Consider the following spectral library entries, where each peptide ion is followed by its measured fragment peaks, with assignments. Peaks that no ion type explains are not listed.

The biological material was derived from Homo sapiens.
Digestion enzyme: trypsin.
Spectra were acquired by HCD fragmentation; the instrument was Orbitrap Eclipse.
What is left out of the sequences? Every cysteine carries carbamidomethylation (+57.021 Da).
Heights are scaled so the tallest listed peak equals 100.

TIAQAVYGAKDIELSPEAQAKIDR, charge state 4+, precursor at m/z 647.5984
136.075	2	immonium Y
175.119	5	y1
187.144	100	a2
200.103	16	internal AQ
215.139	25	b2
227.102	4	internal PE
271.140	16	internal AQA
286.177	5	b3
298.140	3	internal PEA
299.172	2	internal QAV
370.210	5	internal AQAV
401.233	6	y7^2
403.230	3	y3
485.270	2	b5
514.281	39	y9^2
531.326	4	y4
557.797	15	y10^2
602.362	8	y5
614.332	9	y11^2
668.687	9	y18^3
678.859	4	y12^2
701.709	7	y19^3
725.388	13	y20^3
730.420	7	y6
735.397	2	y13^2
768.074	3	y21^3
768.409	5	y21^3 iso1
786.417	4	b8-H2O
791.752	24	y22^3
801.457	11	y7
856.963	4	y15^2
912.485	2	y8-H2O
920.992	9	y17^2
930.496	6	y8
1002.523	20	y18^2
1010.535	2	y9-NH3
1027.552	39	y9
1052.054	5	y19^2
1087.574	13	y20^2
1114.584	12	y10
1227.667	4	y11
1356.708	3	y12
1584.818	3	y14
Estimated confidence: 99%

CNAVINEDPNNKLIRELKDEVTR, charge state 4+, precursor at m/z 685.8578
133.042	12	a1
143.117	6	internal AV-CO
171.112	5	internal AV
175.118	6	y1
228.133	11	internal IN
244.092	8	internal NE
258.053	15	b2-NH3
275.080	39	b2
318.123	5	a3
329.093	13	b3-NH3
346.117	67	b3
417.192	7	a4
428.160	10	b4-NH3
445.185	20	b4
472.204	8	internal INED
504.277	15	y4
558.270	6	b5
609.014	82	y15^3
647.357	12	y16^3
647.689	17	y16^3 iso1
681.353	10	precursor-H2O^4
681.604	17	precursor-NH3^4
681.854	19	precursor-NH3^4 iso1
690.365	7	y17^3
728.384	50	y18^3
728.719	75	y18^3 iso1
750.445	9	y12^2
766.079	100	y19^3
799.101	44	y20^3
807.468	6	y13^2
807.971	7	y13^2 iso1
822.779	40	y21^3
904.500	7	y15-NH3^2
913.016	71	y15^2
962.024	6	y16-NH3^2
970.529	24	y16^2
1026.535	6	y17-NH3^2
1035.054	21	y17^2
1083.561	7	y18-NH3^2
1092.072	33	y18^2
1148.614	16	y19^2
Estimated confidence: 99%